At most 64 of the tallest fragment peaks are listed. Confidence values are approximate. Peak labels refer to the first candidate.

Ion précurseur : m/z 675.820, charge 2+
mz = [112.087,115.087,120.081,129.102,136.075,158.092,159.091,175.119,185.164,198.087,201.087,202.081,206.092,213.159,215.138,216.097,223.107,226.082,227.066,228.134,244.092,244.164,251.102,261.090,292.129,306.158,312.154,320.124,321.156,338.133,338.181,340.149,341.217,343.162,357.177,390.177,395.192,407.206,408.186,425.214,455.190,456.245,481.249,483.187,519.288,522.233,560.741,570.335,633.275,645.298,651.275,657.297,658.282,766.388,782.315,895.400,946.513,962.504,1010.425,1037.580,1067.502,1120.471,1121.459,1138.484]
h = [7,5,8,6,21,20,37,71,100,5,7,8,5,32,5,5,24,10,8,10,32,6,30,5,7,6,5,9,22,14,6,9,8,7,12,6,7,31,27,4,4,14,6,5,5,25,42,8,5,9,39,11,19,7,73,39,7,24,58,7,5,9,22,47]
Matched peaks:
* 175.119 = y1
* 306.158 = y2
* 407.206 = y3
* 522.233 = y4
* 651.275 = y5
* 782.315 = y6
* 895.400 = y7
* 1010.425 = y8
* 1138.484 = y9
* 213.159 = b2
* 341.217 = b3
* 456.245 = b4
* 158.092 = y1-17
* 390.177 = y3-17
* 1120.471 = y9-18
* 1121.459 = y9-17
* 560.741 = y9-18^2+
* 185.164 = a2
* 216.097 = internal QD-28
* 228.134 = internal VQ
* 244.092 = internal QD
* 261.090 = internal ME
* 343.162 = internal VQD
* 357.177 = internal QDI
* 112.087 = R-17 immonium
Proposed sequence: LVQDIMEDTMR
How sure: 90%
Mods: none
Monoisotopic mass: 1349.6319 Da
Intensity explained: 63%
Backbone bonds with an ion: 9 of 10
Organism: Homo sapiens
Order not fixed by the main ion series: L1-V2

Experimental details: Taxonomy: Homo sapiens. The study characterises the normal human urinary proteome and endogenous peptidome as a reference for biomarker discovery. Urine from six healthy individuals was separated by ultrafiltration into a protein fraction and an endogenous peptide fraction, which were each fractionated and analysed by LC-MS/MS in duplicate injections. Recorded for this sample: material: urine; clinical group: healthy; extract: protein fraction (ultrafiltration retentate, digested); fraction: fraction 3-5; method: LC-MS/MS, Q Exactive. Precursors were fragmented using HCD.